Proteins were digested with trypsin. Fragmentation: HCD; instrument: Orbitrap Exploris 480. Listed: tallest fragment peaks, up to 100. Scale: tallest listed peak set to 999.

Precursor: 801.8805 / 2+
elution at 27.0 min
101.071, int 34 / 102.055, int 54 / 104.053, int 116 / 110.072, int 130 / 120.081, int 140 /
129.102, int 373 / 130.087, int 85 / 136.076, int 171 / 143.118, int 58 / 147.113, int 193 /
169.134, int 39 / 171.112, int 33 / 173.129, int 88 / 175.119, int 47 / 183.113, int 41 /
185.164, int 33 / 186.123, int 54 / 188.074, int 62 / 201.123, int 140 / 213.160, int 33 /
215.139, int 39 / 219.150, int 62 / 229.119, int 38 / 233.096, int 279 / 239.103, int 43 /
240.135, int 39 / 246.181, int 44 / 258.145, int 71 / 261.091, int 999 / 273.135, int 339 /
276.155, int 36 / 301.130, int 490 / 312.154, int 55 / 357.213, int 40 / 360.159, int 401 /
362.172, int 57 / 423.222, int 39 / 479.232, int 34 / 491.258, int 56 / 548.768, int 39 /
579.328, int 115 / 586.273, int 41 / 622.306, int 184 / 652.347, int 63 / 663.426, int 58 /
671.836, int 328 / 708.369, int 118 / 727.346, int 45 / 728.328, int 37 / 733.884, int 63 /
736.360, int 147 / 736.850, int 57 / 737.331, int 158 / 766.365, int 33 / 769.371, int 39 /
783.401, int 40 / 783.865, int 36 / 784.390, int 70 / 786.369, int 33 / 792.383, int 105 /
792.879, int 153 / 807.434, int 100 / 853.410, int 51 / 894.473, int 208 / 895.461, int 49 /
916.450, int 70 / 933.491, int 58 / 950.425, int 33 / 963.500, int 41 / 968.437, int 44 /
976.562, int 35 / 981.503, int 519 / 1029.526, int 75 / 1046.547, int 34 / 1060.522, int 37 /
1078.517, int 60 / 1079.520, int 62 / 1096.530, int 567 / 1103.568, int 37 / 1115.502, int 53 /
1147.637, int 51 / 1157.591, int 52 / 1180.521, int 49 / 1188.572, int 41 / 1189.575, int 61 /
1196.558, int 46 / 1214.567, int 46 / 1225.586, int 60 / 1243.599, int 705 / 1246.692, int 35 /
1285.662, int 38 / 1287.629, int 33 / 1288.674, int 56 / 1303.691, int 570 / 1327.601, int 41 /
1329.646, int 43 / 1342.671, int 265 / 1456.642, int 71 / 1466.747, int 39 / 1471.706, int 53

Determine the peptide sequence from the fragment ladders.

The neutral mass of the precursor (m/z 801.8805, 2+) is 1601.746 Da.

Reading from the C-terminal end, the y series starts at water plus a proton (19.018):
y1 147.113: +128.095 = K
y2 276.155: +129.042 = E
y3 423.222: +147.067 = F
y4 579.328: +156.106 = R
y5 708.369: +129.041 = E
y6 807.434: +99.065 = V
y7 894.473: +87.039 = S
y8 981.503: +87.030 = S
y9 1096.530: +115.027 = D
y10 1243.599: +147.069 = F
y11 1342.671: +99.072 = V
y12 1471.706: +129.035 = E
What is left from the last y ion to MH+: 131.05 = M

b series, read from the N-terminus, starting from a proton (1.007):
b2 261.091: +260.084 = a gap consistent with E + M
b3 360.159: +99.068 = V
b 1180.521: +820.362 = an open gap
b 1327.601: +147.080 = F
b 1456.642: +129.041 = E
End of the b ladder to MH+ - H2O: 128.10 = K

Calculated mass 1601.740 Da; matched peptide MEVFDSSVERFEK.

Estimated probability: 99%
Peak assignments:
- imm(E), 102.055
- imm(M), 104.053
- imm(F), 120.081
- y1-18, 129.102
- y1-17, 130.087
- y1, 147.113
- int EV-28, 201.123
- int EV, 229.119
- a2, 233.096
- y2-18, 258.145
- b2, 261.091
- y2, 276.155
- b3, 360.159
- int VFD, 362.172
- y3, 423.222
- y8^2, 491.258
- y9^2, 548.768
- y4, 579.328
- y10^2, 622.306
- y11^2, 671.836
- y5, 708.369
- y12-18^2, 727.346
- y12^2, 736.360
- precursor-18^2, 792.879
- y6, 807.434
- y7, 894.473
- y8-18, 963.500
- y8, 981.503
- y9-18, 1078.517
- y9-18 13C, 1079.520
- y9, 1096.530
- b10, 1180.521
- y10-18, 1225.586
- y10, 1243.599
- b11, 1327.601
- y11, 1342.671
- b12, 1456.642
- y12, 1471.706